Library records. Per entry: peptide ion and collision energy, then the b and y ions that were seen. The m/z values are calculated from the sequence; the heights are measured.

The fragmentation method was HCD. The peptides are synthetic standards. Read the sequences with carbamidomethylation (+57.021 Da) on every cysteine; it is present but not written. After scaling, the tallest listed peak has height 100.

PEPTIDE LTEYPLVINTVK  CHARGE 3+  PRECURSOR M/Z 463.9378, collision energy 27
816.450 27 "b7"
717.382 81 "b6"
673.424 32 "y6"
604.298 100 "b5"
574.356 60 "y5"
507.245 90 "b4"
442.284 15 "y8^2+"
344.182 33 "b3"
246.181 13 "y2"
215.139 45 "b2"
147.113 46 "y1"

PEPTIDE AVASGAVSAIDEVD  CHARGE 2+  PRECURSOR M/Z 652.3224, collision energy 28
1071.532 39 "b12"
942.489 27 "b11"
827.462 21 "b10"
748.336 8 "y7"
714.378 18 "b9"
643.341 31 "b8"
556.309 34 "b7"
457.241 33 "b6"
386.203 12 "b5"
329.182 12 "b4"
242.150 100 "b3"
233.113 36 "y2"
171.113 27 "b2"
134.045 23 "y1"

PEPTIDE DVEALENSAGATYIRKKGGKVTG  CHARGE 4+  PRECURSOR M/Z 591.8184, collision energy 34
975.542 12 "y19^2+"
919.000 51 "y18^2+"
854.479 80 "y17^2+"
797.457 52 "y16^2+"
753.941 55 "y15^2+"
718.423 100 "y14^2+"
689.912 20 "y13^2+"
654.393 23 "y12^2+"
646.388 6 "y7"
635.334 6 "b18^3+"
603.870 7 "y11^2+"
569.988 7 "y17^3+"
531.974 4 "y16^3+"
528.266 16 "b5"
522.338 5 "y10^2+"
518.293 10 "y6"
465.796 4 "y9^2+"
415.182 19 "b4"
344.145 35 "b3"
216.134 4 "y7^3+"
215.103 64 "b2"
177.087 19 "y2"

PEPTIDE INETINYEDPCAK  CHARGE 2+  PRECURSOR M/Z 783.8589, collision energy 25
1453.626 5 "y12"
1420.605 1 "b12"
1349.568 1 "b11"
1339.583 22 "y11"
1210.541 33 "y10"
1109.493 37 "y9"
1092.484 8 "b9"
996.409 100 "y8"
977.457 2 "b8"
882.366 35 "y7"
848.415 5 "b7"
727.317 6 "y12^2+"
719.303 38 "y6"
685.352 6 "b6"
670.295 5 "y11^2+"
605.774 1 "y10^2+"
590.260 21 "y5"
571.309 12 "b5"
555.250 3 "y9^2+"
498.708 1 "y8^2+"
475.233 76 "y4"
458.225 29 "b4"
378.181 3 "y3"
357.177 26 "b3"
228.134 36 "b2"
218.150 4 "y2"
147.113 5 "y1"

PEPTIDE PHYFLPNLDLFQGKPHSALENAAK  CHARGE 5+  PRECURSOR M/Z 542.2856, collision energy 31
1222.654 2 "y12"
1037.537 22 "y10"
982.515 2 "b8"
977.013 6 "y18^2+"
952.994 1 "b16^2+"
940.485 3 "y9"
919.992 8 "y17^2+"
869.430 10 "b7"
863.450 23 "y16^2+"
854.436 2 "b23^3+"
805.936 17 "y15^2+"
803.426 13 "y8"
755.388 2 "b6"
749.394 36 "y14^2+"
716.394 8 "y7"
684.029 44 "y19^3+"
679.351 6 "b11^2+"
675.860 23 "y13^2+"
658.335 69 "b5"
651.678 13 "y18^3+"
645.357 13 "y6"
613.664 20 "y17^3+"
611.831 37 "y12^2+"
583.320 4 "y11^2+"
575.969 23 "y16^3+"
549.274 1 "b9^2+"
545.251 100 "b4"
537.626 11 "y15^3+"
532.273 11 "y5"
519.272 31 "y10^2+"
499.932 11 "y14^3+"
470.746 3 "y9^2+"
450.909 2 "y13^3+"
435.219 3 "b7^2+"
403.230 9 "y4"
402.217 2 "y8^2+"
398.182 35 "b3"
389.216 2 "y11^3+"
378.197 7 "b6^2+"
329.671 3 "b5^2+"
323.182 1 "y6^2+"
289.187 3 "y3"
273.129 7 "b4^2+"
235.119 88 "b2"
218.150 9 "y2"
147.113 14 "y1"

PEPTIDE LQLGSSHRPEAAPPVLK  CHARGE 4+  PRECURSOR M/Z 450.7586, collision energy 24
770.915 2 "b15^2+"
723.397 6 "y14^2+"
694.886 1 "y13^2+"
672.855 1 "b13^2+"
651.370 2 "y12^2+"
624.328 21 "b12^2+"
607.854 3 "y11^2+"
588.810 8 "b11^2+"
562.981 23 "y16^3+"
553.371 11 "y5"
553.291 2 "b10^2+"
551.974 1 "b16^3+"
539.324 2 "y10^2+"
520.295 100 "y15^3+"
499.287 1 "b5"
482.600 12 "y14^3+"
463.593 1 "y13^3+"
461.274 2 "y9^2+"
456.318 9 "y4"
448.905 2 "b13^3+"
440.243 1 "b8^2+"
434.582 1 "y12^3+"
416.555 7 "b12^3+"
405.572 1 "y11^3+"
392.876 3 "b11^3+"
369.196 1 "b10^3+"
362.193 1 "b7^2+"
359.265 1 "y3"
355.234 1 "b3"
277.189 9 "y5^2+"
260.197 3 "y2"
242.150 16 "b2"
147.113 4 "y1"

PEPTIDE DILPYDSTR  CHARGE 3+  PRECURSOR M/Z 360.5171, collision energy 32
738.342 12 "y6"
641.289 83 "y5"
478.226 100 "y4"
369.674 45 "y6^2+"
363.199 32 "y3"
342.202 19 "b3"
276.167 13 "y2"
229.118 70 "b2"
175.119 83 "y1"

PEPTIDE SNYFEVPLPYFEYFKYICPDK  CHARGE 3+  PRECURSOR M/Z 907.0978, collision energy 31
1769.824 5 "y13"
1509.708 4 "y11"
1362.640 4 "y10"
1233.597 9 "y9"
1178.074 3 "y18^2+"
1104.540 1 "y17^2+"
1070.534 7 "y8"
1040.018 11 "y16^2+"
990.484 52 "y15^2+"
941.958 9 "y14^2+"
923.466 7 "y7"
885.416 100 "y13^2+"
837.378 4 "b7"
836.889 1 "y12^2+"
795.371 8 "y6"
755.358 5 "y11^2+"
740.325 4 "b6"
641.257 9 "b5"
632.307 4 "y5"
519.223 16 "y4"
512.214 4 "b4"
365.146 32 "b3"
359.193 26 "y3"
262.140 1 "y2"
202.082 58 "b2"
147.113 2 "y1"

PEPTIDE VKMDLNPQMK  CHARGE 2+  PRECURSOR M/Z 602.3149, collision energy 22
1057.517 5 "b9"
976.459 100 "y8"
926.476 3 "b8"
845.419 22 "y7"
730.392 10 "y6"
701.365 8 "b6"
617.308 13 "y5"
587.322 8 "b5"
552.781 37 "y9^2+"
503.265 18 "y4"
488.733 2 "y8^2+"
474.238 7 "b4"
463.742 2 "b8^2+"
359.211 8 "b3"
278.153 4 "y2"
228.171 42 "b2"
147.113 5 "y1"

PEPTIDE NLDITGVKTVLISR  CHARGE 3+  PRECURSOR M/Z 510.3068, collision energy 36
1073.668 26 "y10"
972.620 34 "y9"
942.525 1 "b9"
915.599 11 "y8"
816.530 68 "y7"
707.935 5 "y13^2+"
688.435 100 "y6"
651.393 44 "y12^2+"
634.385 1 "b12^2+"
593.880 19 "y11^2+"
587.388 42 "y5"
537.338 58 "y10^2+"
488.319 62 "y4"
486.814 14 "y9^2+"
408.769 17 "y7^2+"
375.235 30 "y3"
343.161 11 "b3"
262.151 18 "y2"
244.663 1 "y4^2+"
228.134 20 "b2"
175.119 17 "y1"

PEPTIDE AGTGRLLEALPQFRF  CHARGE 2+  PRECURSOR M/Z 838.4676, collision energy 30
1233.699 49 "y10"
1120.615 22 "y9"
1007.531 36 "y8"
982.568 100 "b10"
878.488 64 "y7"
869.484 16 "b9"
807.451 30 "y6"
798.447 63 "b8"
755.928 57 "b14^2+"
694.367 61 "y5"
556.320 17 "b6"
443.236 32 "b5"
435.246 19 "b9^2+"
166.086 23 "y1"

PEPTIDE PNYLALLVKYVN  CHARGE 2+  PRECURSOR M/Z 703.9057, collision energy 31
1195.708 5 "y10"
1175.682 7 "b10"
1032.645 8 "y9"
919.561 15 "y8"
884.524 16 "b8"
848.524 7 "y7"
785.456 18 "b7"
735.440 13 "y6"
672.372 34 "b6"
637.879 5 "b11^2+"
622.356 17 "y5"
588.345 11 "b10^2+"
559.287 32 "b5"
523.287 42 "y4"
488.250 22 "b4"
395.193 5 "y3"
375.166 100 "b3"
212.103 98 "b2"
133.061 8 "y1"

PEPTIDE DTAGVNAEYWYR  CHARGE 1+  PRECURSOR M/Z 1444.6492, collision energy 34
1329.622 100 "y11"
1270.537 3 "b11"
1228.575 7 "y10"
1157.537 5 "y9"
1100.516 4 "y8"
1001.448 7 "y7"
921.395 4 "b9"
887.405 11 "y6"
816.367 6 "y5"
758.332 11 "b8"
687.325 56 "y4"
629.289 22 "b7"
558.252 5 "b6"
524.262 13 "y3"
444.209 16 "b5"
345.140 27 "b4"
338.182 13 "y2"
175.119 49 "y1"

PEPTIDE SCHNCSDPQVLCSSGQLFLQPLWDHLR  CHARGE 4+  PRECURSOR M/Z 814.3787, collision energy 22
1298.525 9 "b11"
1185.441 14 "b10"
1086.373 13 "b9"
1085.067 19 "y18^2+"
1035.533 88 "y17^2+"
978.991 100 "y16^2+"
936.505 18 "y7"
898.976 52 "y15^2+"
861.261 39 "b7"
855.460 30 "y14^2+"
816.814 3 "b14^2+"
811.944 21 "y13^2+"
798.751 37 "y20^3+"
783.433 9 "y12^2+"
773.298 3 "b13^2+"
729.782 17 "b12^2+"
723.714 5 "y18^3+"
719.404 9 "y11^2+"
690.691 18 "y17^3+"
662.862 5 "y10^2+"
652.996 14 "y16^3+"
649.766 42 "b11^2+"
593.224 94 "b10^2+"
543.690 49 "b9^2+"
468.756 4 "y7^2+"
431.134 4 "b7^2+"
175.119 3 "y1"